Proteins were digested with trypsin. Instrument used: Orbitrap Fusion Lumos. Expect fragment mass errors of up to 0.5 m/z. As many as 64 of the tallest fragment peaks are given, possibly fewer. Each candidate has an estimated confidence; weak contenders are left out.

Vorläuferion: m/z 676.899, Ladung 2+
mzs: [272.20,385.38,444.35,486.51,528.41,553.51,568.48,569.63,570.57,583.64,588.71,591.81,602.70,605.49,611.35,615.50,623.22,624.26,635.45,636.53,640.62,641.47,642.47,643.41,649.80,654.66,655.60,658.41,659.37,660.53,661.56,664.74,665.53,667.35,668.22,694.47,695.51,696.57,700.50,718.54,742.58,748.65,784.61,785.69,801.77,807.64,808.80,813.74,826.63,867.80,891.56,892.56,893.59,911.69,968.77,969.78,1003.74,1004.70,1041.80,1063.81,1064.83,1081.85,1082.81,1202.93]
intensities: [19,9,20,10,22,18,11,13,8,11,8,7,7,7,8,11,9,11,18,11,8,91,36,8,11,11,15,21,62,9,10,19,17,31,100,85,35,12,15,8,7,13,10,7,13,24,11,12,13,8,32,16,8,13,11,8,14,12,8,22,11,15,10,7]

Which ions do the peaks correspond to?
272.20 y2+ +PR, 385.38 y3+ +L, 486.51 y4+ +T, 615.50 y5+ +E, 591.81 y12++, 641.47 y13++ +V, 568.48 b7+, 668.22 precursor-H2O++

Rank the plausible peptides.
AVAAAALLGETLPR 0.99

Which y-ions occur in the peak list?
y2, y3, y4, y5, y12 and y13.